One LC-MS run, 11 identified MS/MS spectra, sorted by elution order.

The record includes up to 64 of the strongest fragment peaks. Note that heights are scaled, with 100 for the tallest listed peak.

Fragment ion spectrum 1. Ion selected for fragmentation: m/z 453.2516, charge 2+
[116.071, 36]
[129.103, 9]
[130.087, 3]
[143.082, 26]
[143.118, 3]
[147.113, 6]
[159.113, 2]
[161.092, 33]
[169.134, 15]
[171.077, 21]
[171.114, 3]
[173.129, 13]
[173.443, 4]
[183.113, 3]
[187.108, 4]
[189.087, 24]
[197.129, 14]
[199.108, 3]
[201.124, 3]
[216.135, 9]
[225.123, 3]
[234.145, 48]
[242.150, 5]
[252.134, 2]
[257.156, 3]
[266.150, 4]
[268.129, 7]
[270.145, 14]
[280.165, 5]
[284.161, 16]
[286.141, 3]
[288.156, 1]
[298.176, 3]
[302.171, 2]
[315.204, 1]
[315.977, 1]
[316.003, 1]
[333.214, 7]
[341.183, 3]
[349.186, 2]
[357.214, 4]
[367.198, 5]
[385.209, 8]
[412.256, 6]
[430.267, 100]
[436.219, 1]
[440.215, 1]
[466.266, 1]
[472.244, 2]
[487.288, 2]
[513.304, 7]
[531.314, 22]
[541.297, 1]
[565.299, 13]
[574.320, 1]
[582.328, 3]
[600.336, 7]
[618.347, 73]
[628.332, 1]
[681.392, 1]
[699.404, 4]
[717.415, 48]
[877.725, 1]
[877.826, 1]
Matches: {"STVSTPVSK": "99%"}
PTMs: none; Bonds covered: 7 of 8; Observed mass: 904.489 Da; Residues the ladder does not order: S1-T2
What each peak is: 147.113 y1 | 234.145 y2 | 333.214 y3 | 430.267 y4 | 531.314 y5 | 618.347 y6 | 717.415 y7 | 189.087 b2 | 288.156 b3 | 129.103 y1-H2O | 130.087 y1-NH3 | 216.135 y2-H2O | 315.204 y3-H2O | 412.256 y4-H2O | 513.304 y5-H2O | 257.156 y5-H2O 2+ | 600.336 y6-H2O | 699.404 y7-H2O | 171.077 b2-H2O | 270.145 b3-H2O | 161.092 a2 | 159.113 int. VS-CO | 169.134 int. PV-CO | 171.114 int. TP-CO | 173.129 int. TV-CO | 183.113 int. TV-H2O | 187.108 int. VS | 197.129 int. PV | 199.108 int. TP | 201.124 int. TV | 266.150 int. PVS-H2O | 268.129 int. STP-H2O | 280.165 int. TPV-H2O | 284.161 int. PVS | 286.141 int. STP | 298.176 int. TPV | 385.209 int. VSTP

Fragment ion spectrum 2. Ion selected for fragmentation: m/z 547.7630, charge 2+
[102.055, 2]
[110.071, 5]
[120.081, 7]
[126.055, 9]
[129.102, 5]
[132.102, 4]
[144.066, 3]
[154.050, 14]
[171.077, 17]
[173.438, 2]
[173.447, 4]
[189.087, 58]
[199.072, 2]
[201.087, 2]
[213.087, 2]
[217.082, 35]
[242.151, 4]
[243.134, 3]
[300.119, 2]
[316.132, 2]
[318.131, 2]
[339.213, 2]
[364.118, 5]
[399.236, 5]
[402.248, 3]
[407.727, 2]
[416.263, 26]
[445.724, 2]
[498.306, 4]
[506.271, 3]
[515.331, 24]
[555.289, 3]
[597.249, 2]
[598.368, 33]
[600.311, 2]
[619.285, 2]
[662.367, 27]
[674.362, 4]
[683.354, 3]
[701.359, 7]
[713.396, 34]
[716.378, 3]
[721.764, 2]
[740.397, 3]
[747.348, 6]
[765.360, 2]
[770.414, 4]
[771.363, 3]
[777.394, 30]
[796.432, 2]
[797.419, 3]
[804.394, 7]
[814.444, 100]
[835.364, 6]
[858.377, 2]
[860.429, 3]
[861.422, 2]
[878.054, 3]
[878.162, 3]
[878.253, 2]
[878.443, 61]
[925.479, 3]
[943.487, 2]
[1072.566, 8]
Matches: {"SETDM[Oxidation]VRQI": "99%"}
PTMs: oxidation on M5; Bonds covered: 7 of 8; Observed mass: 1093.511 Da; Residues the ladder does not order: S1-E2
What each peak is: 132.102 y1 | 416.263 y3 | 515.331 y4 | 662.367 y5 | 777.394 y6 | 878.443 y7 | 217.082 b2 | 318.131 b3 | 835.364 b7 | 242.151 y2-H2O | 243.134 y2-NH3 | 399.236 y3-NH3 | 498.306 y4-NH3 | 598.368 y5-CH4SO | 713.396 y6-CH4SO | 814.444 y7-CH4SO | 860.429 y7-H2O | 861.422 y7-NH3 | 943.487 y8-CH4SO | 199.072 b2-H2O | 300.119 b3-H2O | 771.363 b7-CH4SO | 189.087 a2 | 364.118 int. TDM[Oxidation] | 102.055 Imm-E

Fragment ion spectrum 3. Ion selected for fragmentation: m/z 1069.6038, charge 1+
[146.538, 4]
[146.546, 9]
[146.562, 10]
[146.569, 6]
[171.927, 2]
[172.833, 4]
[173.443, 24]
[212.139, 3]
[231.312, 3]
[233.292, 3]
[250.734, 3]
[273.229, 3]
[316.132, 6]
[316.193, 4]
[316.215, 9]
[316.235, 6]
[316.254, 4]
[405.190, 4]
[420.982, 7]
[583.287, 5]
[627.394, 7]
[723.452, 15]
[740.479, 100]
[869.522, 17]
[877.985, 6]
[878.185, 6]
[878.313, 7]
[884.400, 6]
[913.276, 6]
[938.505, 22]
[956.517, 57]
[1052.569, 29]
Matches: {"AEEPRGGLKI": "90%"}
PTMs: none; Bonds covered: 4 of 9; Observed mass: 1068.597 Da; Residues the ladder does not order: A1-E2, P4-R5, G6-K9
What each peak is: 740.479 y7 | 869.522 y8 | 583.287 b5 | 938.505 b9 | 723.452 y7-NH3 | 1052.569 precursor-NH3

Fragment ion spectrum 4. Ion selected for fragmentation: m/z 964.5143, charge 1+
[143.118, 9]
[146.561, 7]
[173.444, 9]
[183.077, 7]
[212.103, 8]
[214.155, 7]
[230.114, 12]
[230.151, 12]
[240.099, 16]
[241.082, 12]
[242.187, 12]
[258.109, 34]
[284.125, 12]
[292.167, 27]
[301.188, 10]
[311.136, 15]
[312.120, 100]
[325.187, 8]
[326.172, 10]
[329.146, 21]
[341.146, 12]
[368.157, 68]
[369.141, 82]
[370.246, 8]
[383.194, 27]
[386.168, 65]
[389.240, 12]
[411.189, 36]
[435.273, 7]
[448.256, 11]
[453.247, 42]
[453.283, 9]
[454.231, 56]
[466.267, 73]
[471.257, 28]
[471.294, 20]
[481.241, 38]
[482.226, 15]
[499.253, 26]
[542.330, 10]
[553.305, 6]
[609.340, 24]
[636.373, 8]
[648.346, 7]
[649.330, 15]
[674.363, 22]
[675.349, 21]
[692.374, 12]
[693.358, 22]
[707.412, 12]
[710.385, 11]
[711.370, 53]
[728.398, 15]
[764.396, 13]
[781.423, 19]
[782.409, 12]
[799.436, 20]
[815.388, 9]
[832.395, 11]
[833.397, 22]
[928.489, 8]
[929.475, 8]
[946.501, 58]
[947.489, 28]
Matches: {"QEAGIKTAF": "99%"}
PTMs: none; Bonds covered: 6 of 8; Observed mass: 963.507 Da; Residues the ladder does not order: Q1-E2, K6-T7
What each peak is: 466.267 y4 | 636.373 y6 | 707.412 y7 | 258.109 b2 | 329.146 b3 | 386.168 b4 | 499.253 b5 | 728.398 b7 | 799.436 b8 | 448.256 y4-H2O | 368.157 b4-H2O | 369.141 b4-NH3 | 481.241 b5-H2O | 482.226 b5-NH3 | 609.340 b6-H2O | 710.385 b7-H2O | 711.370 b7-NH3 | 781.423 b8-H2O | 782.409 b8-NH3 | 230.114 a2 | 471.257 a5 | 946.501 precursor-H2O | 947.489 precursor-NH3 | 230.151 int. KT | 242.187 int. IK | 301.188 int. KTA | 370.246 int. AGIK

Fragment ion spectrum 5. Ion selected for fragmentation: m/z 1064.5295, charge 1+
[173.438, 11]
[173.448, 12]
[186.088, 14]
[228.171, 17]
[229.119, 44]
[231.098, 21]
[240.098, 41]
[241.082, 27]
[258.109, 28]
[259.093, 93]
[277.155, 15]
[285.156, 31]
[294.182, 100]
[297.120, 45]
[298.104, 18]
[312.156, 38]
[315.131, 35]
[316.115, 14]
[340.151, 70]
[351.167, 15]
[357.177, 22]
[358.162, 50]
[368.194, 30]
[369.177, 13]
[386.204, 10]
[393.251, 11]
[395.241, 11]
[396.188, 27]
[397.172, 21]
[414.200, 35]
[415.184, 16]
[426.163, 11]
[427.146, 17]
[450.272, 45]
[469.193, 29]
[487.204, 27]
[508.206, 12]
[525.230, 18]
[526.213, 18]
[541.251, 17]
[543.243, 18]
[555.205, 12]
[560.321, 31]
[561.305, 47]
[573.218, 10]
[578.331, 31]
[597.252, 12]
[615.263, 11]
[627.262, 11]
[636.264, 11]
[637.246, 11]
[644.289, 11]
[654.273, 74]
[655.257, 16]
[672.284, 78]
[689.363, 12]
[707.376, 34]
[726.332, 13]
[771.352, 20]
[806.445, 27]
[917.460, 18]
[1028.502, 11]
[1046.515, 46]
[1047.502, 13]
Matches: {"EEVEQGVKF": "99%"}
PTMs: none; Bonds covered: 6 of 8; Observed mass: 1063.522 Da; Residues the ladder does not order: K8-F9
What each peak is: 294.182 y2 | 393.251 y3 | 450.272 y4 | 578.331 y5 | 707.376 y6 | 806.445 y7 | 259.093 b2 | 358.162 b3 | 487.204 b4 | 615.263 b5 | 672.284 b6 | 771.352 b7 | 561.305 y5-NH3 | 689.363 y6-H2O | 469.193 b4-H2O | 597.252 b5-H2O | 654.273 b6-H2O | 655.257 b6-NH3 | 231.098 a2 | 644.289 a6 | 1046.515 precursor-H2O | 1047.502 precursor-NH3 | 186.088 int. QG | 228.171 int. VK | 229.119 int. EV | 240.098 int. EQ-H2O | 258.109 int. EQ | 285.156 int. QGV | 297.120 int. EQG-H2O | 315.131 int. EQG | 357.177 int. VEQ | 414.200 int. VEQG

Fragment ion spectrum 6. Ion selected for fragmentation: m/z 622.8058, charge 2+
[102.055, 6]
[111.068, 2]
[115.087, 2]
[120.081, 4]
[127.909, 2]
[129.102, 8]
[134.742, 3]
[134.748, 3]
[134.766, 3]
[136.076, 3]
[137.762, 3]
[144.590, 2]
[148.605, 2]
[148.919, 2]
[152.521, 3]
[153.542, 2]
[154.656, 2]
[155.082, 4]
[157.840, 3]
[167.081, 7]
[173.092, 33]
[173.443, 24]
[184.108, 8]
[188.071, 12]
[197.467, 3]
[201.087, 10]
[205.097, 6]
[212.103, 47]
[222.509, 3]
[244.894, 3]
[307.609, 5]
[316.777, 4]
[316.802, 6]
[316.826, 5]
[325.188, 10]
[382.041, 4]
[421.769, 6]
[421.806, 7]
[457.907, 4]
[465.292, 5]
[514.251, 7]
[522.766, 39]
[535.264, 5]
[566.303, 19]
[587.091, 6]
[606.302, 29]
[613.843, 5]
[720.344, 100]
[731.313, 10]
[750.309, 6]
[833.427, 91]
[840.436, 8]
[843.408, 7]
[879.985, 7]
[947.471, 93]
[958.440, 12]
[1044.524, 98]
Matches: {"AEPNINARSSW": "99%"}
PTMs: none; Bonds covered: 7 of 10; Observed mass: 1243.597 Da; Residues the ladder does not order: A1-E2, R8-S10
What each peak is: 205.097 y1 | 535.264 y4 | 606.302 y5 | 720.344 y6 | 833.427 y7 | 947.471 y8 | 1044.524 y9 | 522.766 y9 2+ | 201.087 b2 | 514.251 y9-NH3 2+ | 173.092 a2 | 184.108 int. PN-CO | 212.103 int. PN | 325.188 int. PNI | 102.055 Imm-E

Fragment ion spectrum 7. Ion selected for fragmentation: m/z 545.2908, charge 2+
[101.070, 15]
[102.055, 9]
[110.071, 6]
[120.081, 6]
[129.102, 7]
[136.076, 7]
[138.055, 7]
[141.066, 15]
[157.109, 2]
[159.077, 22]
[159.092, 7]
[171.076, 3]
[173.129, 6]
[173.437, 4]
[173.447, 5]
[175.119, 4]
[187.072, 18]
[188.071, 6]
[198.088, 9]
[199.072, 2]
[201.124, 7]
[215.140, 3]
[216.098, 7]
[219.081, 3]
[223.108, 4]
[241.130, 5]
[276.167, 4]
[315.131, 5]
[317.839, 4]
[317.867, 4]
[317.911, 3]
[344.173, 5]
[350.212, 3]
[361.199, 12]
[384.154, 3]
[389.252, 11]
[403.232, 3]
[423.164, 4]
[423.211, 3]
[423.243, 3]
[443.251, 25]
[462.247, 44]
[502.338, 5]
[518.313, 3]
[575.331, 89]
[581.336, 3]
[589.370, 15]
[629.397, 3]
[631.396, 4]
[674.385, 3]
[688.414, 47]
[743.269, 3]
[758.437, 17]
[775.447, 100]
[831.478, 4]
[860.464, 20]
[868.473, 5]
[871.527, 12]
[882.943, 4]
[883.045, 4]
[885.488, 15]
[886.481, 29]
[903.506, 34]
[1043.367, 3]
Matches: {"GEQSLLTRW": "99%"}
PTMs: none; Bonds covered: 7 of 8; Observed mass: 1088.567 Da; Residues the ladder does not order: G1-E2
What each peak is: 361.199 y2 | 462.247 y3 | 575.331 y4 | 688.414 y5 | 775.447 y6 | 903.506 y7 | 187.072 b2 | 315.131 b3 | 885.488 b8 | 344.173 y2-NH3 | 886.481 y7-NH3 | 384.154 b4-H2O | 159.077 a2 | 173.129 int. SL-CO | 198.088 int. QS-H2O | 201.124 int. SL | 215.140 int. LT | 216.098 int. QS | 101.070 Imm-Q | 102.055 Imm-E | 159.092 Imm-W

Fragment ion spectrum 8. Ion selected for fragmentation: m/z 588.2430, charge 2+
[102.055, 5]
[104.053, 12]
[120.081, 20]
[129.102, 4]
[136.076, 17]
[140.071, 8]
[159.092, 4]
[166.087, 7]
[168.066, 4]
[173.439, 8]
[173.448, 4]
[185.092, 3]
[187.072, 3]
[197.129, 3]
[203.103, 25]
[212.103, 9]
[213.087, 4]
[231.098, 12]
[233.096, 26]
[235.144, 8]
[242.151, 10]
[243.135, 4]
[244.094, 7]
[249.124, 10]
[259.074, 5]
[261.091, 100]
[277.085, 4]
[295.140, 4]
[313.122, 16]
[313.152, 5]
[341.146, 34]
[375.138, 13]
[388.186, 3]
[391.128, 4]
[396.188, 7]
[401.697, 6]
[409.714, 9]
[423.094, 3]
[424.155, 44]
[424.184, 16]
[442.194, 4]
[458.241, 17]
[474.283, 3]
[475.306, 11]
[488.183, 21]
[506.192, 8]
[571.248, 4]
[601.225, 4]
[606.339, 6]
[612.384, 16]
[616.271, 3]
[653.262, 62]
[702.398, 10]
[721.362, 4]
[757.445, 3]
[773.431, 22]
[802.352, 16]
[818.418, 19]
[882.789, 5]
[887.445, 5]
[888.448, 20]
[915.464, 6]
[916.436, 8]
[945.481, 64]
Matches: {"MEYVPGGEM[Oxidation]F": "99%"}
PTMs: oxidation on M9; Bonds covered: 5 of 9; Observed mass: 1174.471 Da; Residues the ladder does not order: M1-E2, P5-E8
What each peak is: 166.087 y1 | 313.122 y2 | 653.262 y6 | 261.091 b2 | 424.155 b3 | 249.124 y2-CH4SO | 233.096 a2 | 212.103 int. PGG | 244.094 int. GGE | 341.146 int. PGGE | 391.128 int. GGEM[Oxidation] | 488.183 int. PGGEM[Oxidation] | 102.055 Imm-E | 104.053 Imm-M | 120.081 Imm-F | 136.076 Imm-Y

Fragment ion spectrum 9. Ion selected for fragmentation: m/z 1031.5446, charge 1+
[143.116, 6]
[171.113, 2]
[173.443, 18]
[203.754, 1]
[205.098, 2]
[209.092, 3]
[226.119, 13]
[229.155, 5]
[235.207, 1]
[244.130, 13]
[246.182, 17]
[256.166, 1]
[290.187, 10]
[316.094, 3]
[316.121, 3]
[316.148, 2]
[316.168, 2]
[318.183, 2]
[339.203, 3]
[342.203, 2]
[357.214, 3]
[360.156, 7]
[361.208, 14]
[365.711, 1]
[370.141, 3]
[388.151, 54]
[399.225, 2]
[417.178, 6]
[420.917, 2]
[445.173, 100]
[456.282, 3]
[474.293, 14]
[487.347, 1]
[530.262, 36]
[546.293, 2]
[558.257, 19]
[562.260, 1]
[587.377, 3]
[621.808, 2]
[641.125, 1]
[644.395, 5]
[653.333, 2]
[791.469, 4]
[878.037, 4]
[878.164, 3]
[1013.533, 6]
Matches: {"[Gln->pyro-Glu]-QEFGILDKV": "99%"}
PTMs: cyclisation to pyroglutamate on the N-terminus; Bonds covered: 6 of 8; Observed mass: 1030.537 Da; Residues the ladder does not order: Q1-E2, K8-V9
What each peak is: 246.182 y2 | 361.208 y3 | 474.293 y4 | 587.377 y5 | 644.395 y6 | 791.469 y7 | 388.151 b3 | 445.173 b4 | 558.257 b5 | 456.282 y4-H2O | 653.333 b6-H2O | 360.156 a3 | 417.178 a4 | 530.262 a5 | 1013.533 precursor-H2O | 143.116 int. GI-CO | 171.113 int. GI | 205.098 int. FG | 244.130 int. DK | 318.183 int. FGI | 342.203 int. ILD | 357.214 int. LDK | 399.225 int. GILD

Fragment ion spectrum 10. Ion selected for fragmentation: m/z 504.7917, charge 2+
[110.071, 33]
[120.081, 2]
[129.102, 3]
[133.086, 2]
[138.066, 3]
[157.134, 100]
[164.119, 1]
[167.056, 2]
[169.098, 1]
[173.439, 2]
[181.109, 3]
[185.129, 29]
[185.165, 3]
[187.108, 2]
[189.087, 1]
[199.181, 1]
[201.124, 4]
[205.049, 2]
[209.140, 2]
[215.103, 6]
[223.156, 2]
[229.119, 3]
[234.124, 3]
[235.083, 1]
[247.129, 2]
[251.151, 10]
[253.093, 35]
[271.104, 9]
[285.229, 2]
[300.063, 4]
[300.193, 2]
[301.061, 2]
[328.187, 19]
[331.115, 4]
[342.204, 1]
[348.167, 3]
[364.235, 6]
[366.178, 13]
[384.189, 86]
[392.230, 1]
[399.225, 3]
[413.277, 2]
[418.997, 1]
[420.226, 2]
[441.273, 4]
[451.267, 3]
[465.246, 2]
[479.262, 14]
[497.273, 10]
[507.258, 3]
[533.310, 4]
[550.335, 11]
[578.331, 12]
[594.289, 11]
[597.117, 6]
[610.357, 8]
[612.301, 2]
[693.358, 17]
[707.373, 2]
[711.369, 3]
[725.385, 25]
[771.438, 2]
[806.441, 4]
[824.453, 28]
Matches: {"AIVDLIHDI": "99%"}
PTMs: none; Bonds covered: 6 of 8; Observed mass: 1007.569 Da; Residues the ladder does not order: A1-I2, D8-I9
What each peak is: 247.129 y2 | 384.189 y3 | 497.273 y4 | 610.357 y5 | 725.385 y6 | 824.453 y7 | 185.129 b2 | 399.225 b4 | 229.119 y2-H2O | 366.178 y3-H2O | 479.262 y4-H2O | 707.373 y6-H2O | 806.441 y7-H2O | 157.134 a2 | 187.108 int. VD-CO | 215.103 int. VD | 223.156 int. IH-CO | 251.151 int. IH | 253.093 int. HD | 328.187 int. IVD | 342.204 int. DLI | 364.235 int. LIH | 441.273 int. IVDL | 110.071 Imm-H

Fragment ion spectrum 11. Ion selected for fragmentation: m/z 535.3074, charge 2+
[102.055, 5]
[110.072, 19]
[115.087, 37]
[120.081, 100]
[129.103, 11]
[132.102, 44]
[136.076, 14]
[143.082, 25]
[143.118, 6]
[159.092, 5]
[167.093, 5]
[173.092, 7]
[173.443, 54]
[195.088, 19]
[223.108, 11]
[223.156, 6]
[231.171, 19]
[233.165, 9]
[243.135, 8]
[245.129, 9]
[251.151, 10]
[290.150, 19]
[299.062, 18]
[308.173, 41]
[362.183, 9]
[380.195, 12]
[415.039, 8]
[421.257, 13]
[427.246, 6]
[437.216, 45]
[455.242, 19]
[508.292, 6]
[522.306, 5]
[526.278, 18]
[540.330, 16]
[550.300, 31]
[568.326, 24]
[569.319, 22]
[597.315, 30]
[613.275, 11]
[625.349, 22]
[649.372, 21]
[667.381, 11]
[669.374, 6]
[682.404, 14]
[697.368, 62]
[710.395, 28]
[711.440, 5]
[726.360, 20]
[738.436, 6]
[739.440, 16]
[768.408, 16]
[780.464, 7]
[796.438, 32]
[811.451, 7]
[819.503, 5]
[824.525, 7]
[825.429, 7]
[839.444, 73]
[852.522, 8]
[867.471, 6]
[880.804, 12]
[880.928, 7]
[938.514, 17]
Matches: {"AAFLGHLEVL": "99%"}
PTMs: none; Bonds covered: 7 of 9; Observed mass: 1068.600 Da; Residues the ladder does not order: G5-H6
What each peak is: 132.102 y1 | 231.171 y2 | 667.381 y6 | 780.464 y7 | 143.082 b2 | 290.150 b3 | 597.315 b6 | 710.395 b7 | 839.444 b8 | 938.514 b9 | 649.372 y6-H2O | 115.087 a2 | 569.319 a6 | 682.404 a7 | 811.451 a8 | 308.173 int. LGH | 362.183 int. HLE-H2O | 380.195 int. HLE | 421.257 int. LGHL | 437.216 int. GHLE | 455.242 int. FLGH | 102.055 Imm-E | 110.072 Imm-H | 120.081 Imm-F

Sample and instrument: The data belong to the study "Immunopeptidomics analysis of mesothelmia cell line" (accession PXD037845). The sample under study is from Homo sapiens. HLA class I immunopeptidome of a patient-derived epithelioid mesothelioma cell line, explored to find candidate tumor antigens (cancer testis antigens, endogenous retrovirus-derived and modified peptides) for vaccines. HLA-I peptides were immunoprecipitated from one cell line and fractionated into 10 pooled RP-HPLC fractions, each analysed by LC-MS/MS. The analysis was done without digesting the sample with a protease. MS instrument: Orbitrap Fusion.